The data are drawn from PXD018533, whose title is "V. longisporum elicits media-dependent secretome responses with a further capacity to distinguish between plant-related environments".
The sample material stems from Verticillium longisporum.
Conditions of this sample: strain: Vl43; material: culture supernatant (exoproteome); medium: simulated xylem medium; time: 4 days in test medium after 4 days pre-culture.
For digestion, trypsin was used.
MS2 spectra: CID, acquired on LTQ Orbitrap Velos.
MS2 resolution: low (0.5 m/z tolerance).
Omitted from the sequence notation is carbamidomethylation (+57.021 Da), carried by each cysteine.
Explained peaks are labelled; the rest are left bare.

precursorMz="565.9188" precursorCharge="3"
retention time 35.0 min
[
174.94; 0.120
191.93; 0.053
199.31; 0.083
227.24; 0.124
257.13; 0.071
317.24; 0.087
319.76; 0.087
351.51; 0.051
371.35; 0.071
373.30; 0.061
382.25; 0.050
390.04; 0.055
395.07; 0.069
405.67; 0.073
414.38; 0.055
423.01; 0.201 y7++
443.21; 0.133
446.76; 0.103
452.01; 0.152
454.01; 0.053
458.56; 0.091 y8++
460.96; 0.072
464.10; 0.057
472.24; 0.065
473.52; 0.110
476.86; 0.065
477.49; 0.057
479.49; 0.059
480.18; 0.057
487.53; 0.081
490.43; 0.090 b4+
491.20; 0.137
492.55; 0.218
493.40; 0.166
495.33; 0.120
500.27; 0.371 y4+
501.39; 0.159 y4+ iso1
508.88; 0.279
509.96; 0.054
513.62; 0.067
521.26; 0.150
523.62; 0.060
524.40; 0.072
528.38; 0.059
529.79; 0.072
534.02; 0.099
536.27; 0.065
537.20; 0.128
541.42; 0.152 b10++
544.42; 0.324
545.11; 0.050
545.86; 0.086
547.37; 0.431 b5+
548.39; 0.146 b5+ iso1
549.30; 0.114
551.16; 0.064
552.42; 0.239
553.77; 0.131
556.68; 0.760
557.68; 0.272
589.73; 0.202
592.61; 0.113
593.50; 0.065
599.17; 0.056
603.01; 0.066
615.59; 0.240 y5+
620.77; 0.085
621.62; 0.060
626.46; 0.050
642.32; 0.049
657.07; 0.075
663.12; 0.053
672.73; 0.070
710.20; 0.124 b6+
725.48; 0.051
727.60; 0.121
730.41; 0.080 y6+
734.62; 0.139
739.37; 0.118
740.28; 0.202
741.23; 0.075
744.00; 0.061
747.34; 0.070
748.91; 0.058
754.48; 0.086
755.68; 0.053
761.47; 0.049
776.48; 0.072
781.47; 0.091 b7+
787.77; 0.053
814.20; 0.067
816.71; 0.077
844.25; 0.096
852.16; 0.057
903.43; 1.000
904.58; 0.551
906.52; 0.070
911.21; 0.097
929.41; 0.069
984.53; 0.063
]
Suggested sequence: WM[Oxidation]GVGYAANDDPDIR, very likely
Mods: oxidation on M2; Elemental formula: C73H106N20O25S; Precursor mass error: -0.8 ppm; Share of listed intensity explained: 17%; Cleavages seen: 8 of 14; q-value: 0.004; Order not shown by the fragments: W1-V4, P12-R15